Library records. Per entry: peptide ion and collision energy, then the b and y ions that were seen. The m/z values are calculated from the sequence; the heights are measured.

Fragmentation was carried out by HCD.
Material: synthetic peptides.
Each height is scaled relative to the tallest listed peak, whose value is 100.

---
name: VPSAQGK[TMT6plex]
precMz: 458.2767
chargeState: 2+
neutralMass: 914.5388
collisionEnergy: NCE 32
mz: [197.128,284.160,355.198,376.276,408.742,433.297,483.256,561.356,632.393,719.425,816.478]
rel: [15,6,2,10,100,58,3,37,25,44,3]
label: ["b2","b3","b4","y1","y6(2+)","y2","b5","y3","y4","y5","y6"]

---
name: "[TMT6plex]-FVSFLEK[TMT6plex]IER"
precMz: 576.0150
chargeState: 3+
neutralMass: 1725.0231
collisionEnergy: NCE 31
mz: [175.119,304.162,377.239,387.755,417.246,452.277,476.307,508.819,563.339,582.353,625.869,655.400,675.403,710.407,711.942,774.503,776.463,823.492,903.546,952.534,1250.731]
rel: [63,3,9,29,2,2,7,3,9,3,12,36,16,18,21,2,100,5,2,13,2]
label: ["y1","y2","b1","y4(2+)","y3","y5(2+)","b2","y6(2+)","b3","y7(2+)","y8(2+)","b7(2+)","y9(2+)","b4","b8(2+)","y4","b9(2+)","b5","y5","b6","y8"]

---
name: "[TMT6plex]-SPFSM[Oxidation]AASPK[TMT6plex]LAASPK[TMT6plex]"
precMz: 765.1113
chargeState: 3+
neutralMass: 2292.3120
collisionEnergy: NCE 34
mz: [316.202,317.202,376.276,473.328,560.361,561.323,586.892,631.398,635.418,648.355,678.934,702.435,714.453,739.908,749.971,795.391,796.450,815.519,823.489,831.968,866.428,867.005,867.487,911.003,937.465,940.539,989.066,1024.497,1172.777,1269.829,1356.861]
rel: [8,100,14,69,26,8,1,25,91,9,32,26,18,14,21,3,9,12,2,6,2,4,8,7,3,1,13,5,1,4,1]
label: ["y4(2+)","b1","y1","y2","y3","b3","y7(2+)","y4","y8(2+)","b4","y9(2+)","y5","y10(2+)","b10(2+)","y11(2+)","b5","b11(2+)","y6","y12(2+)","b12(2+)","b6","y13(2+)","b13(2+)","b14(2+)","b7","y14(2+)","y15(2+)","b8","y7","y8","y9"]

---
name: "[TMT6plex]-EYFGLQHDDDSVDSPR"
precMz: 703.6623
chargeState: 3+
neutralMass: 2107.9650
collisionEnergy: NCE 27
mz: [175.119,272.172,359.204,474.231,522.276,552.787,571.739,573.299,610.301,635.768,660.331,667.814,669.345,692.310,720.821,725.328,726.366,768.844,775.358,794.355,818.378,839.450,875.887,890.385,919.408,967.509,1005.412,1142.471,1270.529]
rel: [9,9,89,10,10,29,100,8,52,8,41,25,14,10,6,48,66,13,22,2,3,58,90,38,9,90,82,47,5]
label: ["y1","y2","y3","y4","b2","b7(2+)","y10(2+)","y5","b8(2+)","y11(2+)","y6","b9(2+)","b3","y12(2+)","y13(2+)","b10(2+)","b4","b11(2+)","y7","y14(2+)","b12(2+)","b5","y15(2+)","y8","b14(2+)","b6","y9","y10","y11"]

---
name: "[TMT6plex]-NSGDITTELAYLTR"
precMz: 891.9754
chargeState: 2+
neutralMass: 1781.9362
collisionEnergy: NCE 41
mz: [175.119,276.167,344.213,389.251,431.245,488.267,552.314,603.294,623.351,716.378,736.435,817.425,865.478,918.473,966.525,1047.516,1067.573,1160.600,1180.657,1231.637,1295.684,1352.706,1394.700,1439.738]
rel: [55,11,31,9,13,10,12,100,11,31,29,24,7,12,9,45,12,15,37,17,4,7,3,8]
label: ["y1","y2","b1","y3","b2","b3","y4","b4","y5","b5","y6","b6","y7","b7","y8","b8","y9","b9","y10","b10","y11","y12","b11","y13"]

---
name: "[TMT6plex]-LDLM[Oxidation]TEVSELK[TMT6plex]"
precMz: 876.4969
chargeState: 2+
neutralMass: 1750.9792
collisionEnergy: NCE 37
mz: [343.254,376.276,458.281,489.360,571.365,618.402,705.434,718.401,804.503,933.545,948.491,1034.593,1047.559,1181.629,1263.634,1376.718]
rel: [25,52,100,32,32,15,35,5,20,25,5,18,2,8,2,2]
label: ["b1","y1","b2","y2","b3","y3","y4","b4","y5","y6","b6","y7","b7","y8","b9","b10"]

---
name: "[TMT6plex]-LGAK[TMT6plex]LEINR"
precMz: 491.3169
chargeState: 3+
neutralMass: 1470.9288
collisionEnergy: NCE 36
mz: [175.119,289.162,343.254,400.276,402.246,414.789,471.331,501.319,531.289,535.852,565.348,592.394,644.373,649.416,1129.689]
rel: [52,4,17,5,25,37,27,4,5,100,44,17,7,49,3]
label: ["y1","y2","b1","b2","y3","b4(2+)","b5(2+)","y6(2+)","y4","b6(2+)","y8(2+)","b7(2+)","y5","b8(2+)","y8"]

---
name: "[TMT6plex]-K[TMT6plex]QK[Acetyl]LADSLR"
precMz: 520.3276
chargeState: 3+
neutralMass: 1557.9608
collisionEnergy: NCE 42
mz: [175.119,288.203,294.218,358.247,375.235,443.300,490.262,499.842,535.360,561.299,587.428,592.874,636.390,674.383,844.489,972.547]
rel: [98,6,16,11,100,51,7,32,17,21,6,88,24,13,7,11]
label: ["y1","y2","b1(2+)","b2(2+)","y3","b3(2+)","y4","b4(2+)","b5(2+)","y5","b1","b6(2+)","b7(2+)","y6","y7","y8"]

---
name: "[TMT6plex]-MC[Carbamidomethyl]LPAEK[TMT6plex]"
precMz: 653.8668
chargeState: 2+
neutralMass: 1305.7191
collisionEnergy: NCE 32
mz: [337.208,361.211,376.276,505.318,521.241,576.355,634.325,673.408,731.378,786.492,802.415,931.458,946.523]
rel: [3,32,34,9,45,7,57,100,2,13,5,10,16]
label: ["y4(2+)","b1","y1","y2","b2","y3","b3","y4","b4","y5","b5","b6","y6"]

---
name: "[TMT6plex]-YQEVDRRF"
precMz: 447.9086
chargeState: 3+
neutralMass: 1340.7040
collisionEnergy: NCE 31
mz: [166.086,239.648,297.161,322.187,346.696,393.234,475.246,478.288,510.769,521.292,650.335,749.403,864.430]
rel: [10,100,5,10,55,42,7,16,18,57,92,7,74]
label: ["y1","y3(2+)","y4(2+)","y2","y5(2+)","b1","y7(2+)","y3","b6(2+)","b2","b3","b4","b5"]

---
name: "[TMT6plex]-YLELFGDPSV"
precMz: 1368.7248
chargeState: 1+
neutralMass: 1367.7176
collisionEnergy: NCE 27
mz: [302.171,393.234,506.318,635.360,748.444,895.513,952.534,1067.561,1164.614,1251.646]
rel: [2,5,5,15,20,25,9,100,1,4]
label: ["y3","b1","b2","b3","b4","b5","b6","b7","b8","b9"]